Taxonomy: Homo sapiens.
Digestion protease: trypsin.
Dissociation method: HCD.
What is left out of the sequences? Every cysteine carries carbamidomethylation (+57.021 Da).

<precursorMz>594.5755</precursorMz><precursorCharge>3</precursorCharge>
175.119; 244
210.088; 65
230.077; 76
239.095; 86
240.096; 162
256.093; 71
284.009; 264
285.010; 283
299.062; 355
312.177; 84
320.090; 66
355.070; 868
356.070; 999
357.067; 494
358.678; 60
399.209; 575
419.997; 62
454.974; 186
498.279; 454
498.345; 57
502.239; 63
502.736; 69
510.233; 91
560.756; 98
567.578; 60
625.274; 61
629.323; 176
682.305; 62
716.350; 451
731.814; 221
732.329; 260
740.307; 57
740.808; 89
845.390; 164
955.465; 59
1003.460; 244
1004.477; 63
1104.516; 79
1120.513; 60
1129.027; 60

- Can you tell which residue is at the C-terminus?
  The residue is arginine (R).

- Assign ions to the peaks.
  175.119 y1
256.093 b3-CH4SO
312.177 y2
320.090 b3
358.678 y6^2+
399.209 y3
498.279 y4
502.239 y9^2+
502.736 y9^2+ isotope
629.323 y5
716.350 y6
731.814 y13^2+
845.390 y7
1003.460 y9
1104.516 y10

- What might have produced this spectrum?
  DGM(ox)DNETGTESMVSHR
Estimated confidence: 0.99

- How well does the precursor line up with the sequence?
  Computed m/z 594.5737, giving +3.1 ppm error.

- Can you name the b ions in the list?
  b3.